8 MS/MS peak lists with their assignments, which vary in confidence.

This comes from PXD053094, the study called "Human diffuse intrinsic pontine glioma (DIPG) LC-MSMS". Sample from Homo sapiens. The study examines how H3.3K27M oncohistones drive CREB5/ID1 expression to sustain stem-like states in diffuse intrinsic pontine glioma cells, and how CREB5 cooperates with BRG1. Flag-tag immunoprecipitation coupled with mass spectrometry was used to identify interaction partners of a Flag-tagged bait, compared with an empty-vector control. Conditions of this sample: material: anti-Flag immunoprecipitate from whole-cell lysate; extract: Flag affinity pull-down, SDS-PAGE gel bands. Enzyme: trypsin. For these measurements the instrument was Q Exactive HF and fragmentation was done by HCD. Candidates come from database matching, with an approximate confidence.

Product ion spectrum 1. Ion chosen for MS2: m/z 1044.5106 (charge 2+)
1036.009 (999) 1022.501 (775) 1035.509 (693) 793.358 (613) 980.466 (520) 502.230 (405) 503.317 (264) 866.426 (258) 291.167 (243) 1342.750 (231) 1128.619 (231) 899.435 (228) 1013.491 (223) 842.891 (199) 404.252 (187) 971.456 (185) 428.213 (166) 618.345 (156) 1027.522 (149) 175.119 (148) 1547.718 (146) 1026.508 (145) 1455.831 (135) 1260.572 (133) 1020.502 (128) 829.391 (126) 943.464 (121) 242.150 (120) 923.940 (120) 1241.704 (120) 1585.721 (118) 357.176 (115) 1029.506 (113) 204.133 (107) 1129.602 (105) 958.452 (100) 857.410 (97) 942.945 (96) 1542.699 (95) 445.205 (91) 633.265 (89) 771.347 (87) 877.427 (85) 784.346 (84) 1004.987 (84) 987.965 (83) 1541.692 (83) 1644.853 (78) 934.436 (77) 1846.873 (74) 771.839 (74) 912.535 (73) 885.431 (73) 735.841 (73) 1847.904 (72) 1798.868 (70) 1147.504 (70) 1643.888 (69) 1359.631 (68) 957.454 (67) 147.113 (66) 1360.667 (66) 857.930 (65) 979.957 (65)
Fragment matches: 147.11 y1 +K; 204.13 y2 +G; 291.17 y3 +S; 404.25 y4 +L; 503.32 y5 +V; 618.35 y6 +D; 1147.50 y10; 1260.57 y11 +L; 1359.63 y12 +V; 1547.72 y14 +ST; 866.43 y16^2 +AL; 1846.87 y17 +D; 923.94 y17^2; 987.97 y18^2 +Q; 242.15 b2 +IQ; 357.18 b3 +D; 428.21 b4 +A; 1585.72 b14; 857.41 y16-H2O^2; 857.93 y16-NH3^2; 1035.51 parent-H2O^2; 1036.01 parent-NH3^2
Potential peptides: {"IQDALSTVLQYAEDVLSGK with a calcium ion in place of two protons (+37.947 Da); the site is not settled": "90%"}
Protein's organism: Homo sapiens

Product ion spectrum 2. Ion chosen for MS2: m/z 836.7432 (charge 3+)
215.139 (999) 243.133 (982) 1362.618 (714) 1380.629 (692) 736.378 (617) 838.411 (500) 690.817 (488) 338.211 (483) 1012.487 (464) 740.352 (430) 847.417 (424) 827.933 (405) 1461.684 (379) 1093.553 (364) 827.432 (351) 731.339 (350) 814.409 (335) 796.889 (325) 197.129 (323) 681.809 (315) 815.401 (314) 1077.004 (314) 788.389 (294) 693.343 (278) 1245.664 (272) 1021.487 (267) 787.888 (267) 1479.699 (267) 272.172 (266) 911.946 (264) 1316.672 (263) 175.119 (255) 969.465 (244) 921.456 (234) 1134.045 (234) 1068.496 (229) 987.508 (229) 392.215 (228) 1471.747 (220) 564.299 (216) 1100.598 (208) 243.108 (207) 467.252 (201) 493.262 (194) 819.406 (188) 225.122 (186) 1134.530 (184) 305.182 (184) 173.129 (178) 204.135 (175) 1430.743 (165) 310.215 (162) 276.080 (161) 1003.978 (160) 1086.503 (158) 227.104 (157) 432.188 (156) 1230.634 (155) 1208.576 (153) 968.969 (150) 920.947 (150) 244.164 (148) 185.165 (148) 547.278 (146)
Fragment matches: no ion series assigned
Potential peptides: not identified

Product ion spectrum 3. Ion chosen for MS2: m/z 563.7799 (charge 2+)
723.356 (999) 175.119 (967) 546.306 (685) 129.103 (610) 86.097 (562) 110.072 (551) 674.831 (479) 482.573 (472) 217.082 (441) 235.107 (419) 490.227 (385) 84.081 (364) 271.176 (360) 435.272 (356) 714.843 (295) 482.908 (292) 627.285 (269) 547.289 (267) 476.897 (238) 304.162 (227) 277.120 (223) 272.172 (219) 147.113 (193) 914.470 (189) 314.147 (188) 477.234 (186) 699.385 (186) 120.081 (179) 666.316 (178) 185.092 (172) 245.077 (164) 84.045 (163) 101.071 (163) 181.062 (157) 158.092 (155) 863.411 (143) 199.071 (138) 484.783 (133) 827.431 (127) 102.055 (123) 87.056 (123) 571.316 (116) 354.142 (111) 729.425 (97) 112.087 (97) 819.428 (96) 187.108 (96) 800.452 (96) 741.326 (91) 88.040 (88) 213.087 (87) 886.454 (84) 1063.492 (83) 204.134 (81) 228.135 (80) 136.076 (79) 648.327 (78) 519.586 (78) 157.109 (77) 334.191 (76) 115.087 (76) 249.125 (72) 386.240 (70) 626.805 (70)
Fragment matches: 175.12 y1 +R; 272.17 y2 +P; 571.32 y4 +E[Carbamidomethyl]L; 699.39 y5 +Q; 827.43 y6 +Q; 914.47 y7 +S; 213.09 b2 +DP; 157.11 y1-H2O; 158.09 y1-NH3; 88.04 a1; 185.09 a2; 84.05 Imm-Q-NH3; 86.10 Imm-L/I; 101.07 Imm-Q; 112.09 Imm-R-NH3
Potential peptides: {"DPSQQE[Carbamidomethyl]LPR": "75%"}

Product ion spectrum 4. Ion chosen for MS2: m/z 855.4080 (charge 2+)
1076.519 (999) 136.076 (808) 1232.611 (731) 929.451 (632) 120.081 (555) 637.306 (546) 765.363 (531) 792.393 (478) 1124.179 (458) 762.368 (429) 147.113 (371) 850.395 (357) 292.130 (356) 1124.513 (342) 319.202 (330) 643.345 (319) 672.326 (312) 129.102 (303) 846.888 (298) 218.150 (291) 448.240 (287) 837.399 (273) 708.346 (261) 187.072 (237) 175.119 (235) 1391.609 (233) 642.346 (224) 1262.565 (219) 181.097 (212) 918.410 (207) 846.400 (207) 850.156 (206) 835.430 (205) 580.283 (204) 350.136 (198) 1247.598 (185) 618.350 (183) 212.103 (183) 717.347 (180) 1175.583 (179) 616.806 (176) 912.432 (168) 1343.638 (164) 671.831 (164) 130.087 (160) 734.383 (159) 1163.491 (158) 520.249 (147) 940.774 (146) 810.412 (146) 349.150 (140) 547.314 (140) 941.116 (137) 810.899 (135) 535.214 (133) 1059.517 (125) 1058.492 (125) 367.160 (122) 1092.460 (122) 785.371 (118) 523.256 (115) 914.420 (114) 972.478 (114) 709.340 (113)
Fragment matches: 147.11 y1 +K; 218.15 y2 +A; 319.20 y3 +T; 448.24 y4 +E; 547.31 y5 +V; 618.35 y6 +A; 792.39 y7 +C[Propionamide]; 929.45 y8 +H; 1076.52 y9 +F; 1175.58 y10 +V; 1232.61 y11 +G; 616.81 y11^2; 762.37 y13^2 +YQ; 187.07 b2 +GE; 350.14 b3 +Y; 535.21 b5 +QG; 918.41 b8 +VFH; 1092.46 b9 +C[Propionamide]; 1163.49 b10 +A; 1262.57 b11 +V; 1391.61 b12 +E; 129.10 y1-H2O; 130.09 y1-NH3; 912.43 y8-NH3; 1343.64 y12-NH3; 671.83 y12-H2O^2; 672.33 y12-NH3^2; 846.40 parent-H2O^2; 846.89 parent-NH3^2; 292.13 internal YQ; 349.15 internal YQG; 120.08 Imm-F; 136.08 Imm-Y
Potential peptides: {"GEYQGVFHC[Propionamide]AVETAK": "90%"}
Calculated monoisotopic mass: 1708.7879 Da
Cleavages seen: 13 of 14
Protein's organism: Homo sapiens
Residues the ladder does not order: G1-E2

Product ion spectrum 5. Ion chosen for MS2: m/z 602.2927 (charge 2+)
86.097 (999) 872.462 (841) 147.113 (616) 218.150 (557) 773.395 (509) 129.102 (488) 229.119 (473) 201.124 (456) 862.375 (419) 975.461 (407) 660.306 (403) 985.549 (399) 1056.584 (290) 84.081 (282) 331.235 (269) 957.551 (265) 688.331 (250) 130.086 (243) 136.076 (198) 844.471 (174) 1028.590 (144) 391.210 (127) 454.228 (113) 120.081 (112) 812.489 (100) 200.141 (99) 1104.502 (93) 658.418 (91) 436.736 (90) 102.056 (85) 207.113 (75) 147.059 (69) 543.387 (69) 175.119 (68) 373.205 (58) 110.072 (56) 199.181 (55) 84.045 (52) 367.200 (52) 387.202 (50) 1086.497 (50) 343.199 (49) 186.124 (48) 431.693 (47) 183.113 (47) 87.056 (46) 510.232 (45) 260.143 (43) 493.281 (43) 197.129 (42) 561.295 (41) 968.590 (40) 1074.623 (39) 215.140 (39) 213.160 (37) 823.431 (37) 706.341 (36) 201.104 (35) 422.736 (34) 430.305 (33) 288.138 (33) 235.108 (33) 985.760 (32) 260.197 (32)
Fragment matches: 147.11 y1 +K; 367.20 y3 +GY; 454.23 y4 +S; 688.33 y6 +SF; 862.38 y7 +C[Propionamide]; 431.69 y7^2; 975.46 y8 +L; 1104.50 y9 +E; 229.12 b2 +VE; 129.10 y1-H2O; 130.09 y1-NH3; 1086.50 y9-H2O; 201.12 a2; 207.11 internal SF-CO; 235.11 internal SF; 260.14 internal LC[Propionamide]-CO; 288.14 internal LC[Propionamide]; 84.05 Imm-E-H2O; 84.08 Imm-K-NH3; 86.10 Imm-L/I; 102.06 Imm-E; 120.08 Imm-F; 136.08 Imm-Y
Potential peptides: {"VELC[Propionamide]SFSGYK": "90%"}
Calculated monoisotopic mass: 1202.5642 Da
Cleavages seen: 7 of 9
Protein's organism: Homo sapiens
Residues the ladder does not order: S5-F6, G8-Y9

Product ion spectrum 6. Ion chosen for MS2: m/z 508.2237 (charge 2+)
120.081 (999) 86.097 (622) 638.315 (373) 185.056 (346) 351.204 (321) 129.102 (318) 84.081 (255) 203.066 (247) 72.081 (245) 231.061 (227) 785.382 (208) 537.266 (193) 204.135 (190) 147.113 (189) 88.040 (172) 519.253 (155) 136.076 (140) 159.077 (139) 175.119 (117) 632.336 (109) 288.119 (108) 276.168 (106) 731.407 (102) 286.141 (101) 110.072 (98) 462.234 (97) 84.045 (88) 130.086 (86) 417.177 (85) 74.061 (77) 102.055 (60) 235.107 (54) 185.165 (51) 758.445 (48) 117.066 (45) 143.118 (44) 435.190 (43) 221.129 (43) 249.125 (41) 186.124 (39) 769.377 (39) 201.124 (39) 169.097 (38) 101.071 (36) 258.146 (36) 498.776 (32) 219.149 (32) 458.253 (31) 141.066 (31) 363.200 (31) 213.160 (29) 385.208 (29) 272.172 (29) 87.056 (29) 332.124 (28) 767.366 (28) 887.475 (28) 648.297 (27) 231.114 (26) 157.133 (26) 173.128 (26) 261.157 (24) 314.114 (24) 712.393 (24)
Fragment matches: 147.11 y1 +K; 204.14 y2 +G; 351.20 y3 +F; 537.27 y4 +E[Carbamidomethyl]; 638.32 y5 +T; 785.38 y6 +F; 231.06 b2 +DD; 129.10 y1-H2O; 130.09 y1-NH3; 186.12 y2-H2O; 519.25 y4-H2O; 767.37 y6-H2O; 88.04 a1; 203.07 a2; 221.13 internal FT-CO; 231.11 internal FT-H2O; 249.13 internal FT; 288.12 internal TE[Carbamidomethyl]; 417.18 internal FTE[Carbamidomethyl]-H2O; 435.19 internal FTE[Carbamidomethyl]; 74.06 Imm-T; 84.08 Imm-K-NH3; 120.08 Imm-F
Potential peptides: {"DDFTE[Carbamidomethyl]FGK": "90%"}
Calculated monoisotopic mass: 1014.4294 Da
Cleavages seen: 6 of 7
Protein's organism: Homo sapiens
Residues the ladder does not order: none

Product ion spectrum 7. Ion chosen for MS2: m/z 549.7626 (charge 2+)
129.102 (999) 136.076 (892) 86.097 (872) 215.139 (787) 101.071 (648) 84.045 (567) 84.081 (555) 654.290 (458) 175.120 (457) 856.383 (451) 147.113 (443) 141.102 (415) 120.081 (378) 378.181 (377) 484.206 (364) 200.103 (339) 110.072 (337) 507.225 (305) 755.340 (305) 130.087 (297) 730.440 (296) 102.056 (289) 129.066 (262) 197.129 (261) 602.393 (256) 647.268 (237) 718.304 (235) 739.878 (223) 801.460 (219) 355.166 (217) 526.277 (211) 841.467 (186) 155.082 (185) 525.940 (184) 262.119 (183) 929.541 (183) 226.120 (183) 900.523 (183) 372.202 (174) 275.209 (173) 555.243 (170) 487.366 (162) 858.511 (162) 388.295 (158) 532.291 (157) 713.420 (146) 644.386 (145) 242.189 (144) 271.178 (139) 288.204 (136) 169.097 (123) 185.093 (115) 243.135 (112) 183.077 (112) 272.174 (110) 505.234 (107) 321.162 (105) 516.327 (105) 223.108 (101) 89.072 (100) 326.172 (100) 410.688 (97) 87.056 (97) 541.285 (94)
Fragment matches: 147.11 y1 +K; 321.16 y2 +C[Propionamide]; 378.18 y3 +G; 507.23 y4 +E; 654.29 y5 +F; 755.34 y6 +T; 856.38 y7 +T; 243.14 b2 +EI; 129.10 y1-H2O; 130.09 y1-NH3; 326.17 b3-H2O; 102.06 a1; 215.14 a2; 84.05 Imm-E-H2O; 84.08 Imm-K-NH3; 86.10 Imm-L/I; 120.08 Imm-F
Potential peptides: {"EITTFEGC[Propionamide]K": "90%"}
Calculated monoisotopic mass: 1097.5063 Da
Cleavages seen: 7 of 8
Protein's organism: Homo sapiens
Residues the ladder does not order: E1-I2

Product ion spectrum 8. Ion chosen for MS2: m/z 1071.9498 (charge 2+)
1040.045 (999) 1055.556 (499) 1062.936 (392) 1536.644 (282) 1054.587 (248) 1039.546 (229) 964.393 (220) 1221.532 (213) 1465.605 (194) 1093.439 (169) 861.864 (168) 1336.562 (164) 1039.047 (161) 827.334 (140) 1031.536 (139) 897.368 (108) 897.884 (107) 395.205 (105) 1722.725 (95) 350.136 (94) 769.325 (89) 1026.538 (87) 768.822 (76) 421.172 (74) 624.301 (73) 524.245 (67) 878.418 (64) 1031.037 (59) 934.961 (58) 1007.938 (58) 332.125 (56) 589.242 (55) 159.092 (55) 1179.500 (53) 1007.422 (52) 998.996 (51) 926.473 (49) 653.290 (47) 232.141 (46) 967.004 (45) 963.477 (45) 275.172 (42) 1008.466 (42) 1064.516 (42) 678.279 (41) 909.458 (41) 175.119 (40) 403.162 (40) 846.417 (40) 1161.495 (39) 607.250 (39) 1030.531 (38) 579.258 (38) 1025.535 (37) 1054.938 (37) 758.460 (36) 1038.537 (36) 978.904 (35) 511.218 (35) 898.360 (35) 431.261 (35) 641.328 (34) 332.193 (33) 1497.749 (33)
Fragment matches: 175.12 y1 +R; 232.14 y2 +G; 395.21 y3 +Y; 524.25 y4 +E; 653.29 y5 +E; 827.33 y6 +C[Propionamide]; 964.39 y7 +H; 1093.44 y8 +E; 1221.53 y9 +K; 1336.56 y10 +D; 1465.61 y11 +E; 1536.64 y12 +A; 768.82 y12^2; 1722.73 y13 +W; 861.86 y13^2; 978.90 y15^2 +YA; 1007.42 y16^2 +G; 350.14 b3 +EGY; 421.17 b4 +A; 607.25 b5 +W; 1179.50 b10; 332.13 b3-H2O; 403.16 b4-H2O; 589.24 b5-H2O; 1161.50 b10-H2O; 579.26 a5; 1062.94 parent-H2O^2; 159.09 Imm-W; 769.33 y12^2 iso1
Potential peptides: {"EGYAWAEDKEHC[Propionamide]EEYGR": "90%"}
Calculated monoisotopic mass: 2141.8749 Da
Cleavages seen: 16 of 16
Protein's organism: Homo sapiens
Residues the ladder does not order: none